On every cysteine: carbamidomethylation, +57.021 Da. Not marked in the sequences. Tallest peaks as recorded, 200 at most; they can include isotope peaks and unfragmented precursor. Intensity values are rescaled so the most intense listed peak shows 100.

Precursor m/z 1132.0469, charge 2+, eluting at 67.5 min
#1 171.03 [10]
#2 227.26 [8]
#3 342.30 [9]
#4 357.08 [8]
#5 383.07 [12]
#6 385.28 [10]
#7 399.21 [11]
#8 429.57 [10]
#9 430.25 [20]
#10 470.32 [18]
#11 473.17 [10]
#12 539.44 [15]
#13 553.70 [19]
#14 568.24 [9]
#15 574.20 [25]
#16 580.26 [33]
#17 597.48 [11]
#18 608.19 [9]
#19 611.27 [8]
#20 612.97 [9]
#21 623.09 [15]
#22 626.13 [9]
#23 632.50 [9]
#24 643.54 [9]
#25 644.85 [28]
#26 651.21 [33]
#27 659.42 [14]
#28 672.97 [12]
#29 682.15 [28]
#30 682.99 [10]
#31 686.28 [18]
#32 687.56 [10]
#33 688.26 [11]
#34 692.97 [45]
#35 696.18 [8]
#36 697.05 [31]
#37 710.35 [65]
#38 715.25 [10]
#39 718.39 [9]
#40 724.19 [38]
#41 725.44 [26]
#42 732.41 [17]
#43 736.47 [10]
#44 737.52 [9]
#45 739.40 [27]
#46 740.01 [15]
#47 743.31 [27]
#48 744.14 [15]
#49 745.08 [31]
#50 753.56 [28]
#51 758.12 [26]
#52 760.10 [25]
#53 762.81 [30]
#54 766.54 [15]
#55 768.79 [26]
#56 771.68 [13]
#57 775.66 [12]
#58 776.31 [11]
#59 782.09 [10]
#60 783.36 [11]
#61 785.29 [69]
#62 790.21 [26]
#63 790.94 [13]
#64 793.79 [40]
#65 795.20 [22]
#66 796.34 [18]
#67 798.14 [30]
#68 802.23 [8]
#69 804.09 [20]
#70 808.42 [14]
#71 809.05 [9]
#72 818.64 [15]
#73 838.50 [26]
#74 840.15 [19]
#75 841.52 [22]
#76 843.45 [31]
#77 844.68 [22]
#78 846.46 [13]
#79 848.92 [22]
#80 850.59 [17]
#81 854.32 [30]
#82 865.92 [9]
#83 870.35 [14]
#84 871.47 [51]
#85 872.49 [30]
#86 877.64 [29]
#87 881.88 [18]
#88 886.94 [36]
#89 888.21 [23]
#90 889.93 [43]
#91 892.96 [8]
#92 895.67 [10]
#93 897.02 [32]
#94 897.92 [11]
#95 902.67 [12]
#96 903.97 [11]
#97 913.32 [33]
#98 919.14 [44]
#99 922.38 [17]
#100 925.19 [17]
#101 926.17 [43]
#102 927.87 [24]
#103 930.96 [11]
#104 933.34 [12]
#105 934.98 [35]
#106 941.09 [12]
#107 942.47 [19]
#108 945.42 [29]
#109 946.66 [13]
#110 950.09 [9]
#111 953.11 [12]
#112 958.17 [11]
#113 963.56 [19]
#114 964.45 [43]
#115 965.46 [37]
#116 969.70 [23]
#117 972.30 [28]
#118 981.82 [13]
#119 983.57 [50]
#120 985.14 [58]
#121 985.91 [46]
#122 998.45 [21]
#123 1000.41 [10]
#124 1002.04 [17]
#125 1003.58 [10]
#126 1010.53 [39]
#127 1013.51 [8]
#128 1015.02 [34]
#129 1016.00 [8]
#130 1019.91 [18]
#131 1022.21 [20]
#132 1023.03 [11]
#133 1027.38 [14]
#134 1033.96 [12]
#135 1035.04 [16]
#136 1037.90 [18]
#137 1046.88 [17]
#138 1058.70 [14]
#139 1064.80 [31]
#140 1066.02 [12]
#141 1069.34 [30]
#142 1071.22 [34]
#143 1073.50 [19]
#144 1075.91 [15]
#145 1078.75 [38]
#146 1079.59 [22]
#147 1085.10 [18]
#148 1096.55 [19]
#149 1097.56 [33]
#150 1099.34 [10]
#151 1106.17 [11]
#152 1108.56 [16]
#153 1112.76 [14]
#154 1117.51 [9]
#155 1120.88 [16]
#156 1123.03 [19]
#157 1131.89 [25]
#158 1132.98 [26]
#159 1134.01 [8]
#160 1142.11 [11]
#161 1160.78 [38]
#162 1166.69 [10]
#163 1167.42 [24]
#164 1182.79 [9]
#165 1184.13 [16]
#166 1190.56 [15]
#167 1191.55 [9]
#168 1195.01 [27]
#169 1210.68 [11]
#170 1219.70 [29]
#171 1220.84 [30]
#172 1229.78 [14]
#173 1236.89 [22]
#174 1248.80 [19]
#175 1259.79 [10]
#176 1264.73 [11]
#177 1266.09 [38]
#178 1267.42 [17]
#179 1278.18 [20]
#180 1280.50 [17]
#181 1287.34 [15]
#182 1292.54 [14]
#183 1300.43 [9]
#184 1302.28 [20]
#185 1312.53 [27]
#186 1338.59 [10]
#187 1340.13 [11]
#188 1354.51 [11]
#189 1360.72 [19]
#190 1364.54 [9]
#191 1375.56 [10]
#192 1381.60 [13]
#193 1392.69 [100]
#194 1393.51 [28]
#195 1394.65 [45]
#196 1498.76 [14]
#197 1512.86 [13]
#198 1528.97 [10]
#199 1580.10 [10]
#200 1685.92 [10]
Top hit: GVLESEAGQPQALGSSGTCSSLK [70%]
Peak labels:
983.57 → y10
1392.69 → y14
697.05 → y14^2+
399.21 → b4
686.28 → b7
743.31 → b8
871.47 → b9
854.32 → b9-NH3
1096.55 → y11 or b11
1167.42 → y12 or b12
1123.03 → p-H2O^2+
744.14 → b8 isotope
872.49 → b9 isotope
1393.51 → y14 isotope

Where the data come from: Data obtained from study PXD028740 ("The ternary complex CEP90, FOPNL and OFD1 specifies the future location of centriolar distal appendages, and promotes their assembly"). Sampled organism(s): Homo sapiens. Sample conditions: strain: HEK293 Flp-In T-REx; material: centrosome-nucleus complexes; extract: streptavidin pull-down (BioID). Protease used: trypsin. MS2 spectra: CID, acquired on Orbitrap Fusion. Fragment masses are of low resolution, good to about 0.5 m/z.